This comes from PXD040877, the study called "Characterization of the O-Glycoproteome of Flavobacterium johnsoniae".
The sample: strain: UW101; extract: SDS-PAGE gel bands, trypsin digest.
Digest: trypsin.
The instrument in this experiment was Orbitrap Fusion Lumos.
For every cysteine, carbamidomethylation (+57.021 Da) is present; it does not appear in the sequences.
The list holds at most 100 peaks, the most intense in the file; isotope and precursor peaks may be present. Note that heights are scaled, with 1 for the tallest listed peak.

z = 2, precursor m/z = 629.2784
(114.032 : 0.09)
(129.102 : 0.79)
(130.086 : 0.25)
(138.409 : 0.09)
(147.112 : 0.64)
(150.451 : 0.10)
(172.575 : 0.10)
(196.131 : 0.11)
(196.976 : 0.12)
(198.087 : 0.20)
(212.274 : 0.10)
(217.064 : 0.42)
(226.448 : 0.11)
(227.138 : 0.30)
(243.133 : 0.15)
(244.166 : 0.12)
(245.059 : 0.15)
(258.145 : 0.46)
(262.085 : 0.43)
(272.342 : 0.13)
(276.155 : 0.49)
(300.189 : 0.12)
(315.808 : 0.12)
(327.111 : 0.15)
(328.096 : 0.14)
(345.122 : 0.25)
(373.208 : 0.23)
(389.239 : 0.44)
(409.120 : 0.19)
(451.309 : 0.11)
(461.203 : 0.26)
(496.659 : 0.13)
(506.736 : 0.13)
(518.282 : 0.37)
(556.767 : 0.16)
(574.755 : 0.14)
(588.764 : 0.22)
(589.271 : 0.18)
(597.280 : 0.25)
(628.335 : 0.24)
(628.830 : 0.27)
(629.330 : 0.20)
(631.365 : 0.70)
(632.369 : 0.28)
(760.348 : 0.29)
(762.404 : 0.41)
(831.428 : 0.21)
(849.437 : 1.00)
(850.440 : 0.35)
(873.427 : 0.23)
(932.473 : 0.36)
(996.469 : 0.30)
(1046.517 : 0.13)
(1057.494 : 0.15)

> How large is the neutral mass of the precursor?
In daltons, 1256.542, from (m/z − 1.00728) × 2.

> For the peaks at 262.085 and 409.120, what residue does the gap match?
The difference is 147.035, which corresponds to methionine (M) with oxidation, residue mass 147.035.

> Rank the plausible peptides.
M(ox)NM(ox)SMLEIEK (prob. 99%)

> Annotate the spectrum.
{"129.102": "y1-H2O", "130.086": "y1-NH3", "147.112": "y1", "198.087": "b2-CH4SO", "243.133": "internal LE", "245.059": "b2-NH3", "258.145": "y2-H2O", "262.085": "b2", "276.155": "y2", "345.122": "b3-CH4SO", "389.239": "y3", "409.120": "b3", "461.203": "internal SMLE", "518.282": "y4", "597.280": "precursor-CH4SO 2+", "631.365": "y5", "632.369": "y5 isotope", "762.404": "y6", "831.428": "y7-H2O", "849.437": "y7", "850.440": "y7 isotope", "932.473": "y8-CH4SO", "996.469": "y8", "1046.517": "y9-CH4SO"}